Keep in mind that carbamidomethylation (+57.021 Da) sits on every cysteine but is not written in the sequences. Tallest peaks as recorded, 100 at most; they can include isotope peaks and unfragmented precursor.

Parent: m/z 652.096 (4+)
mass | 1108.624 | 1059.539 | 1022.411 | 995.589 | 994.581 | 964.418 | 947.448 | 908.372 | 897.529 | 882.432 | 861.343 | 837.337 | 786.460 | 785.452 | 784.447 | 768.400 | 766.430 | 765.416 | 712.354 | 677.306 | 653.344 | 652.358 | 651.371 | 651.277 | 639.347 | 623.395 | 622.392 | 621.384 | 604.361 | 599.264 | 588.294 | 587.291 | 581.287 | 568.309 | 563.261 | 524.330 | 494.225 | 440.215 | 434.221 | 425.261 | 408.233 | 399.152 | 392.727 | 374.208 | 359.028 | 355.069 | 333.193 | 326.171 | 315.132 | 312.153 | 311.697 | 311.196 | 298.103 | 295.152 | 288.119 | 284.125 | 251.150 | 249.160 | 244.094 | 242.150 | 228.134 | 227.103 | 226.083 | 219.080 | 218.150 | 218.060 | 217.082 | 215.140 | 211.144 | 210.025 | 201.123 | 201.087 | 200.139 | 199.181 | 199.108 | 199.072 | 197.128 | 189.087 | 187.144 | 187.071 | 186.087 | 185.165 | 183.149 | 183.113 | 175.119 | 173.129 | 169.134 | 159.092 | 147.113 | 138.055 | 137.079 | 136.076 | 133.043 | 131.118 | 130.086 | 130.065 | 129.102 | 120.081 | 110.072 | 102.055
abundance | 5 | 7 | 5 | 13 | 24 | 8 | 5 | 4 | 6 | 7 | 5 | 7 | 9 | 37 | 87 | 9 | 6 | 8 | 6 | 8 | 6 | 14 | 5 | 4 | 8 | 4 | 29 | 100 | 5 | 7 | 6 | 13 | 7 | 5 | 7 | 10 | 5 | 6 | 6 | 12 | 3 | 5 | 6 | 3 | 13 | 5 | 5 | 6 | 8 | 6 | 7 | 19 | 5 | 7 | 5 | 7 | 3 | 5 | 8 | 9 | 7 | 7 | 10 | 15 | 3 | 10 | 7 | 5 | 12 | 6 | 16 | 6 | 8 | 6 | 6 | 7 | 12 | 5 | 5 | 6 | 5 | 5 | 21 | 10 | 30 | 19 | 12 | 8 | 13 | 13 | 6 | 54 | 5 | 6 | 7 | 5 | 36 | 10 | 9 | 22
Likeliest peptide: LSEGETIKPVENAENPIYPVIHR, secure
Modifications: none
Chemical formula: C116H185N31O37
Theoretical neutral mass: 2604.3548 Da
Explained intensity: 64%
Organism: Homo sapiens
Measured neutral mass: 2604.355 Da
Residues whose order the peaks leave open: L1-S2, E3-E14, I21-H22
Fragment assignments: 175.119 y1, 425.261 y3, 524.330 y4, 621.384 y5, 311.196 y5^2, 784.447 y6, 392.727 y6^2, 897.529 y7, 994.581 y8, 1108.624 y9, 201.123 b2, 295.152 y2-NH3, 408.233 y3-NH3, 604.361 y5-NH3, 183.113 b2-H2O, 312.153 b3-H2O, 599.264 b6-H2O, 712.354 b7-H2O, 173.129 a2, 169.134 internal PV-CO, 183.149 internal PI-CO, 186.087 internal NA, 187.071 internal EG, 187.144 internal TI-CO, 189.087 internal SE-CO, 197.128 internal PV, 199.072 internal SE-H2O, 201.087 internal AE, 211.144 internal PI, 215.140 internal TI, 217.082 internal SE, 226.083 internal EN-H2O, 244.094 internal EN, 251.150 internal IH, 288.119 internal GET, 315.132 internal ENA, 326.171 internal PVE, 374.208 internal PIY, 440.215 internal PVEN, 102.055 imm E, 110.072 imm H, 136.076 imm Y, 137.079 imm Y iso1, 311.697 y5^2 iso1, 622.392 y5 iso1, 623.395 y5 iso2, 785.452 y6 iso1, 786.460 y6 iso2, 995.589 y8 iso1

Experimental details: The sample comes from Homo sapiens. The sample: material: ejaculated spermatozoa. Peptides were produced with trypsin as the protease. The data were collected using HCD fragmentation.